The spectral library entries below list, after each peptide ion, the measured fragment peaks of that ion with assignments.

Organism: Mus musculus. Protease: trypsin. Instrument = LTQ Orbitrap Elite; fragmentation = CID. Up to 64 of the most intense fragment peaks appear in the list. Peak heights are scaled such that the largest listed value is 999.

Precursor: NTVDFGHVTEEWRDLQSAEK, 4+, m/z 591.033
173.464	50	?
188.103	34	a2
216.098	97	b2
269.161	29	?
297.156	35	b3-H2O
315.166	32	b3
363.172	38	?
377.168	80	b7-H2O(2+)
412.183	79	b4-H2O
426.704	50	b8-H2O(2+)
430.196	22	b4
558.270	26	?
558.520	21	?
560.774	20	?
562.769	32	?
563.028	35	?
565.017	21	?
565.277	36	?
566.790	319	y9(2+)
570.791	27	?
571.024	203	?
571.277	193	?
571.540	677	?
571.792	946	?
572.043	849	?
575.274	309	?
575.525	406	?
575.775	319	?
576.951	22	?
581.518	51	?
581.790	25	?
582.027	91	?
582.276	163	?
582.523	154	?
586.780	28	precursor-NH3(4+)
587.030	62	precursor-NH3(4+) 13C
587.279	134	precursor-NH3(4+) 13C2
587.529	79	precursor-NH3(4+) 13C3
595.620	28	y15(3+)
595.957	35	y15(3+) 13C
606.269	94	b11-H2O(2+)
606.769	122	b11-H2O(2+) 13C
631.314	25	y10(2+)
644.646	270	y16(3+)
660.639	20	?
677.323	22	?
682.988	477	y17(3+)
683.322	684	y17(3+) 13C
695.835	33	y11(2+)
716.012	999	y18(3+)
717.334	34	?
717.749	100	?
720.724	22	?
724.675	29	?
724.999	27	?
746.357	213	y12(2+)
747.682	21	?
749.692	60	y19(3+)
750.030	102	y19(3+) 13C
753.022	280	?
754.998	42	?
756.356	26	?
795.891	120	y13(2+)
796.391	128	y13(2+) 13C
Reliability: confident, 99%